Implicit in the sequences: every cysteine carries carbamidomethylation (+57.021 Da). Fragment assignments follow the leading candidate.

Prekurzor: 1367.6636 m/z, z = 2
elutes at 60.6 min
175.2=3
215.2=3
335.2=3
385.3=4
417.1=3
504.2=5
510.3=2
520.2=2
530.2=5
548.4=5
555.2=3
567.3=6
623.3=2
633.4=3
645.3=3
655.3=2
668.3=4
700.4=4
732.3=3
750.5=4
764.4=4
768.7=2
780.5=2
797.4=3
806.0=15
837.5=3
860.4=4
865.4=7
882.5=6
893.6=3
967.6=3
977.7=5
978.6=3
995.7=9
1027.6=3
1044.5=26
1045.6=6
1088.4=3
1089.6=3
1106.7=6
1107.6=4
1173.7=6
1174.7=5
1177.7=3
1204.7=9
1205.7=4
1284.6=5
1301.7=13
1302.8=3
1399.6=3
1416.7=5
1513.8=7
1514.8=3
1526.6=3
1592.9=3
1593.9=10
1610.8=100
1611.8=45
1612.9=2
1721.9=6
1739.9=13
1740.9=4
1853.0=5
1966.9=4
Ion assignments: 175.2 (y1 +R) | 504.2 (y4 +NQS) | 633.4 (y5 +E) | 732.3 (y6 +V) | 860.4 (y7 +Q) | 1044.5 (y9 +PS) | 1173.7 (y10 +E) | 1301.7 (y11 +Q) | 1513.8 (y13 +PD) | 1610.8 (y14 +P) | 806.0 (y14²⁺) | 1739.9 (y15 +E) | 1853.0 (y16 +I) | 1966.9 (y17 +N) | 215.2 (b2 +TL) | 385.3 (b4 +LG) | 548.4 (b5 +Y) | 882.5 (b8 +GYN) | 995.7 (b9 +I) | 1027.6 (y9-NH3) | 1284.6 (y11-NH3) | 1592.9 (y14-H2O) | 1593.9 (y14-NH3) | 1721.9 (y15-H2O) | 750.5 (b7-H2O) | 865.4 (b8-NH3) | 977.7 (b9-H2O) | 1106.7 (b10-H2O) | 1204.7 (b11-NH3) | 967.6 (a9) | 1045.6 (y9+i) | 1174.7 (y10+i) | 1205.7 (b11-NH3+i) | 1302.8 (y11+i) | 1514.8 (y13+i) | 1611.8 (y14+i) | 1740.9 (y15+i)
Proposed sequence: TLLGYGYNIEPPDQEPSQVENQSR (fairly confident)
PTMs: none; Cleavages seen: 16 of 23; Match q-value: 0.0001; Source protein: Ryanodine receptor 1 (RYR1, P21817); Position in protein: 1044-1067; Observed mass: 2733.313 Da; Order taken from the database: T1-L2, L3-G4, G6-Y7, P12-D13, P16-S17, N21-S23

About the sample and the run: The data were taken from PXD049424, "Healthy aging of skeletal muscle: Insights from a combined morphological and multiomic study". Organism: Homo sapiens. Experimental condition: material: skeletal muscle biopsy; clinical group: healthy (no neuromuscular disorder); extract: whole tissue protein lysate, tryptic digest. Enzyme: trypsin. Acquisition: HCD on Orbitrap Fusion Lumos. MS2 resolution: low (0.5 m/z tolerance).